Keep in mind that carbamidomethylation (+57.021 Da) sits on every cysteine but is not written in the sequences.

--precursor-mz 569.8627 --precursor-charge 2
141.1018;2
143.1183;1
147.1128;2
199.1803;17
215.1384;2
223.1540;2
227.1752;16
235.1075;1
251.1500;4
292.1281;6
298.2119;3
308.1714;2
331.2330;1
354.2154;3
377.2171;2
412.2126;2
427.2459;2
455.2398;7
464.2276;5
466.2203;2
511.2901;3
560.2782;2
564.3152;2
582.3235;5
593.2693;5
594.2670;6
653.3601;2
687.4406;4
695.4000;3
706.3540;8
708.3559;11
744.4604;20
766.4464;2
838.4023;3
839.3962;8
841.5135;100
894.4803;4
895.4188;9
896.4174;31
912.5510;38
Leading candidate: LIAPGGSLVALK (confidence 0.99)
Modified residues: none
Chemical formula: C53H95N13O14
Theoretical neutral mass: 1137.7121 Da
Mass error: -1.1 ppm
Cleavages seen: 6 of 11
Protein: Ribosomal RNA small subunit methyltransferase G (rsmG, A0A0V8RYZ2)
Position in protein: 171-182
Order taken from the database: G6-V9, A10-L11
Marked peaks: 147.1128 = y1; 199.1803 = a2; 227.1752 = b2; 298.2119 = b3; 331.2330 = y3; 511.2901 = int PGGSLV; 687.4406 = y7; 744.4604 = y8; 841.5135 = y9; 912.5510 = y10

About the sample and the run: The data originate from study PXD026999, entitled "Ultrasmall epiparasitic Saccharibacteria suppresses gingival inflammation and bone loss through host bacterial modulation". The sample analysed here came from Schaalia odontolytica. Sample conditions: material: cell wall; medium: brain heart infusion (BHI) broth; time: 24 h growth; extract: mutanolysin-released cell wall proteins. The proteins had been digested by trypsin. The peptides were measured on Orbitrap Fusion.